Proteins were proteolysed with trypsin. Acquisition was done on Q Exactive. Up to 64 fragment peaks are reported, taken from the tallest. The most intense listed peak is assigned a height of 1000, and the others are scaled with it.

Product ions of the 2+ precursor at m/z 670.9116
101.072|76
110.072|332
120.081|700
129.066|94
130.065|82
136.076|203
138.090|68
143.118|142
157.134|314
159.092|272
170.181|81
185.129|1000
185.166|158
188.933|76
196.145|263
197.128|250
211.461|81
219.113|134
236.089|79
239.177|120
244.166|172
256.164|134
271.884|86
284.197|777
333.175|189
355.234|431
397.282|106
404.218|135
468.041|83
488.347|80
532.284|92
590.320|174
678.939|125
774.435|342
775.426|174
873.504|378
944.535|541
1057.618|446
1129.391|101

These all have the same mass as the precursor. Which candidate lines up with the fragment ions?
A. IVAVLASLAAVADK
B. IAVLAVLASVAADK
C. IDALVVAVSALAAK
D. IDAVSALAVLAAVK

B, peptide IAVLAVLASVAADK.

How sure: 0.99
Fragment matches: 157.13 is a2; 185.13 is b2; 284.20 is b3; 333.18 is y3; 355.23 is int(AVLA); 397.28 is b4; 404.22 is y4; 590.32 is y6; 774.44 is y8; 873.50 is y9; 944.54 is y10; 1057.62 is y11